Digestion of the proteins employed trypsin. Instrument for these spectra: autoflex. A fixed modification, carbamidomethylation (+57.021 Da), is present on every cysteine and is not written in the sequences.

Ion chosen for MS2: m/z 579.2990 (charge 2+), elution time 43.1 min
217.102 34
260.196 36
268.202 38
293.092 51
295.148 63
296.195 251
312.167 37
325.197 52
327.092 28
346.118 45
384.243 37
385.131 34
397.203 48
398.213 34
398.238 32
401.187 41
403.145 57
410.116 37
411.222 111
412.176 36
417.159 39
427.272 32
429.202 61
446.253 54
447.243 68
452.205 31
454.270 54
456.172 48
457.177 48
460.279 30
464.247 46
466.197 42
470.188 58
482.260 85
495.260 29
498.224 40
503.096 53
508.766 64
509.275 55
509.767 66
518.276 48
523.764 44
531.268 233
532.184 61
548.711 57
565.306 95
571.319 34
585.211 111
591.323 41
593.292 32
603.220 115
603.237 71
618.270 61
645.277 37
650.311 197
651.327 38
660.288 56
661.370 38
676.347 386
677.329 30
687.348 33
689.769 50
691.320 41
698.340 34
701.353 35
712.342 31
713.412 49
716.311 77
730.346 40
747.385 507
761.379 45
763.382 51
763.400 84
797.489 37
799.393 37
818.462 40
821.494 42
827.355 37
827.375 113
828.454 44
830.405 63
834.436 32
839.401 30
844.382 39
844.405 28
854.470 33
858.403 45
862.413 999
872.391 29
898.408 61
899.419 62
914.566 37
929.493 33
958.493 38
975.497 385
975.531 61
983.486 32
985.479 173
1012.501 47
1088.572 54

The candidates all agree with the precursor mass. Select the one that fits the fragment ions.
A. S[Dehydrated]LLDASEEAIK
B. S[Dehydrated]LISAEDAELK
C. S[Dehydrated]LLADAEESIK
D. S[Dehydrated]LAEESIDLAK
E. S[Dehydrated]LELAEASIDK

(A)

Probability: 0.90
Fragment annotation: 862.413 y8, 747.385 y7, 676.347 y6, 975.497 y9, 296.195 b3, 827.375 b8, 411.222 b4, 482.260 b5, 899.419 b9 M+1, 898.408 b9, 403.145 internal-DASE, 1088.572 y10, 464.247 b5-H2O, 417.159 internal-ASEE, 268.202 a3, 260.196 y2, 698.340 b7, 460.279 y4, 844.405 y8-H2O